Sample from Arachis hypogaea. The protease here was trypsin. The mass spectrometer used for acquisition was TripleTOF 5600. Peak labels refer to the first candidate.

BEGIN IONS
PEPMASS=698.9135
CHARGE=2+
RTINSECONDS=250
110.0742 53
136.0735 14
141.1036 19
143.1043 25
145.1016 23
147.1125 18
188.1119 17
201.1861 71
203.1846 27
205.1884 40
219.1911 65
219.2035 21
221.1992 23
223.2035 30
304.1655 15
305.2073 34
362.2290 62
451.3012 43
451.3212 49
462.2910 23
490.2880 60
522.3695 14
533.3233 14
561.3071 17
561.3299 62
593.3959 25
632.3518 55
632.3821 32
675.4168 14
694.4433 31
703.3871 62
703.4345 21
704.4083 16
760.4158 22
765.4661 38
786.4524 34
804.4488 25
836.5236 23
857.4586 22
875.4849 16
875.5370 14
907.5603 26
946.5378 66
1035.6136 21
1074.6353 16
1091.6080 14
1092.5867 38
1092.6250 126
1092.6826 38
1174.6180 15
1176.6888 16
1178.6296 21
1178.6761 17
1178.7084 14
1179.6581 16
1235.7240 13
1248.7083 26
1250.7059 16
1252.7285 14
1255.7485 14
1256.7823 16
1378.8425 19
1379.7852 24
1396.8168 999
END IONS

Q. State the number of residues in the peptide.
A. Residues: 9.

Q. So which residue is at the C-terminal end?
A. The residue is lysine (K).

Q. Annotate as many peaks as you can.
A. b1 at 362.2290 | y1 at 451.3212 | a2 at 462.2910 | b2 at 490.2880 | b3 at 561.3299 | y3 at 593.3959 | y4 at 694.4433 | y5 at 765.4661 | b6-H2O at 786.4524 | b6 at 804.4488 | y6 at 836.5236 | b7 at 875.4849 | y7 at 907.5603 | b8 at 946.5378 | y8 at 1035.6136

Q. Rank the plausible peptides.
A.
1) [iTRAQ8plex]-GQAAATAAK[iTRAQ8plex] (prob. 99%)

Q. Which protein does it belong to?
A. Uncharacterized protein (Ahy_B05g079222, A0A444Z989), residues 248 to 256; number of other genes with the same peptide: 1.

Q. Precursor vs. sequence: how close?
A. theoretical_mz=698.9220; error=-12.2 ppm.

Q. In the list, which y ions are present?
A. y1, y3, y4, y5, y6, y7 and y8.